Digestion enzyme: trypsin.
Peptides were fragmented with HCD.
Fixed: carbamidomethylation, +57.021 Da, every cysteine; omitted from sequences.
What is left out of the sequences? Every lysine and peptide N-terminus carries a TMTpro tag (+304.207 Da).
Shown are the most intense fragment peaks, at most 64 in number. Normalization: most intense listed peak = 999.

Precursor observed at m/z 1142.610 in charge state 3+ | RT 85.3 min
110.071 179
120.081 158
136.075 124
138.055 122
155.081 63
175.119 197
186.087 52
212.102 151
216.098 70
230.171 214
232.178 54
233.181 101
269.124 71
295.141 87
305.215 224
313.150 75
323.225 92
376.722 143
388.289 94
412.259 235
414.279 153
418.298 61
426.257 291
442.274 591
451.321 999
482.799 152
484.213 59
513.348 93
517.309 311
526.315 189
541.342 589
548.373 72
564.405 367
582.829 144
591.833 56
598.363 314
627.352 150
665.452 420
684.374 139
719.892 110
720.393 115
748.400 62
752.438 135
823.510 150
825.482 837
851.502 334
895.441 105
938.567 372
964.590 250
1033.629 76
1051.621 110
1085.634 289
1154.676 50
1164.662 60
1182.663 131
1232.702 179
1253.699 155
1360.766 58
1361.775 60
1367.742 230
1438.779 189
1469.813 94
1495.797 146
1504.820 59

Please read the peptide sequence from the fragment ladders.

Neutral mass 3424.808 Da (precursor m/z 1142.610, 3+).

Beginning at water plus a proton (19.018), read the y ions from the C-terminus:
y1 451.321: +432.303 = K(+304.21)
y2 564.405: +113.084 = L/I
y3 665.452: +101.047 = T
y4 825.482: +160.030 = C(+57.02)
y5 938.567: +113.085 = L/I
y6 1085.634: +147.067 = F
y7 1232.702: +147.068 = F
y8 1360.766: +128.064 = Q
y10 1504.820: +144.054 = possibly G + S (order not shown)
How far from the last y ion to MH+? 1921.00 = a gap of unknown composition

We read the b series from the N-terminus, starting from a proton (1.007):
b1 442.274: +441.267 = H with the terminal +304.21
b2 541.342: +99.068 = V
b3 598.363: +57.021 = G
b5 752.438: +154.075 = possibly G + P (order not shown)
b6 851.502: +99.064 = V
b7 964.590: +113.088 = L/I
b8 1051.621: +87.031 = S
b9 1182.663: +131.042 = M
b10 1253.699: +71.036 = A
b11 1367.742: +114.043 = N
b12 1438.779: +71.037 = A
b13 1495.797: +57.018 = G

Joining the ladders at b 1495.797 and y 1504.820: 426.21 = a gap of unknown composition

These steps get as far as HVG<gap 154.075>VLSMANAG<gap 426.21><gap 144.054>QFFLCTLK, leaving the gaps open. Read L as L or I.

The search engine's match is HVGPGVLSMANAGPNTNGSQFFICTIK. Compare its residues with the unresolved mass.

PG accounts for the 154.075 gap (calc. 154.074).
PNTN accounts for the 426.21 gap (calc. 426.186).
GS accounts for the 144.054 gap (calc. 144.053).
The peptide's calculated mass is 3424.788 Da.

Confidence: 90%
Peak assignments:
451.32: y1
564.41: y2
665.45: y3
825.48: y4
938.57: y5
1085.63: y6
1232.70: y7
1360.77: y8
1504.82: y10
442.27: b1
541.34: b2
598.36: b3
752.44: b5
376.72: b5++
851.50: b6
426.26: b6++
964.59: b7
482.80: b7++
1051.62: b8
526.32: b8++
1182.66: b9
591.83: b9++
1253.70: b10
627.35: b10++
1367.74: b11
684.37: b11++
1438.78: b12
719.89: b12++
1495.80: b13
748.40: b13++
517.31: b8-H2O++
1164.66: b9-H2O
582.83: b9-H2O++
414.28: a1
513.35: a2
823.51: a6
155.08: internal GP
186.09: internal AN
212.10: internal PN
216.10: internal NT
269.12: internal GPN
295.14: internal PNT-H2O
313.15: internal PNT
484.21: internal PNTNG
110.07: imm H
120.08: imm F
305.22: cleaved tag
720.39: b12++ isotope
1361.78: y8 isotope